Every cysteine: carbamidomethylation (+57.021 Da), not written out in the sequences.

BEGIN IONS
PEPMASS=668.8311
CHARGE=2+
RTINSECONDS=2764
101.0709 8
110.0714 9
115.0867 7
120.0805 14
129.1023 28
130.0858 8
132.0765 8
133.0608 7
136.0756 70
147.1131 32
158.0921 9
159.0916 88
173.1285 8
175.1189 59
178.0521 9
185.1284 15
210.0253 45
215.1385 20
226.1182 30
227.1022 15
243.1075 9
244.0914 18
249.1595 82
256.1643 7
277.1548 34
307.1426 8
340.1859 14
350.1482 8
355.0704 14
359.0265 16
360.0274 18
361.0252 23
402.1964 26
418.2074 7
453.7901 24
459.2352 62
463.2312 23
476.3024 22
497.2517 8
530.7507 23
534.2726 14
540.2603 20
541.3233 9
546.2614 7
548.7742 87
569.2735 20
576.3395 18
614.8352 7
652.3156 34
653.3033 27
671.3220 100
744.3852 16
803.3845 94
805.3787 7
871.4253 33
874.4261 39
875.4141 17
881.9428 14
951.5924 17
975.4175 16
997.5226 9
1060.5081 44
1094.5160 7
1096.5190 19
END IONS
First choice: LYWAPHYVCK 99%
Modifications: only the fixed ones
Molecular formula: C65H89N15O14S
Error: +3.2 ppm
Backbone bonds with an ion: 6 of 9
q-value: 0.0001
Neutral mass: 1335.648 Da
Residues the ladder does not order: L1-Y2, P5-H6, Y7-V8
Matched peaks:
147.1131: y1 +K
307.1426: y2 +C
569.2735: y4 +YV
803.3845: y6 +PH
402.1964: y6++
874.4261: y7 +A
1060.5081: y8 +W
530.7507: y8++
277.1548: b2 +LY
463.2312: b3 +W
534.2726: b4 +A
129.1023: y1-H2O
130.0858: y1-NH3
249.1595: a2
497.2517: int. PHYV
110.0714: imm. H
136.0756: imm. Y
159.0916: imm. W

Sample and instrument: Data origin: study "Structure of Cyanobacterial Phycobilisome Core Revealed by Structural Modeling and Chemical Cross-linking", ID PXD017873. The sample material stems from Synechocystis sp. PCC 6803 substr. GT-S. The digesting enzyme was trypsin. Instrument | Q Exactive HF.